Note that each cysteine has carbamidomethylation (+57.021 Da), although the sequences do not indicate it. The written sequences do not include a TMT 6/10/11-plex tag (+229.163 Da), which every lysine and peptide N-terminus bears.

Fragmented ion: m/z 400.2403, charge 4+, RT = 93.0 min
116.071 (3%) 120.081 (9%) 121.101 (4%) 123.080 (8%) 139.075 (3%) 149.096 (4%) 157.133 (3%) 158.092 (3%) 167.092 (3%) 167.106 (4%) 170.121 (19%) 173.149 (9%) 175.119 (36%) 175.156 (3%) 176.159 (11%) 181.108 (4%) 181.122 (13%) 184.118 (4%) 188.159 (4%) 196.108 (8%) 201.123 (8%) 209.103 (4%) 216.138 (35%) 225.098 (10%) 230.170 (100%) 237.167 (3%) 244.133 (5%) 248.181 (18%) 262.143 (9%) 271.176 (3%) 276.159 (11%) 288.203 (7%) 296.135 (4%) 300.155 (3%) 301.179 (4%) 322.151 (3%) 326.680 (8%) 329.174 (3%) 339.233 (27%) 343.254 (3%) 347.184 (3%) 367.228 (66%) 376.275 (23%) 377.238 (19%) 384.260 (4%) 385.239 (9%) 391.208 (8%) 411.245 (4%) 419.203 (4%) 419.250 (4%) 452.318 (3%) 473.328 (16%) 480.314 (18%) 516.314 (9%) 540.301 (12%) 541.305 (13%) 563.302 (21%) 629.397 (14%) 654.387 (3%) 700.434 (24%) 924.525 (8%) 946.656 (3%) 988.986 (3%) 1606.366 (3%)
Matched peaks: 175.119 y1 +R | 288.203 y2 +I | 516.314 y4 +DL | 629.397 y5 +L | 700.434 y6 +A | 419.250 y7++ +H | 924.525 y8 +S | 411.245 y11+++ +IPP | 367.228 b1 +H | 184.118 b1++ | 480.314 b2 +I | 158.092 y1-NH3 | 271.176 y2-NH3 | 384.260 y3-NH3 | 339.233 a1 | 452.318 a2 | 296.135 int(SHA) | 300.155 int(ALD) | 322.151 int(PSH) | 419.203 int(PPSH) | 230.170 tag ion
Best hit: HIPPSHALDLIR
Match confidence: 95%
PTMs: only the fixed ones | Elemental formula: C70[13C]4H121N20[15N]O18 | Calculated monoisotopic mass: 1596.9303 Da | Precursor mass error: +1.1 ppm | Cleavages seen: 9 of 11 | Order taken from the database: D9-L10

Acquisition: Digestion protease: trypsin. Fragment spectra were generated by HCD and measured on Q Exactive.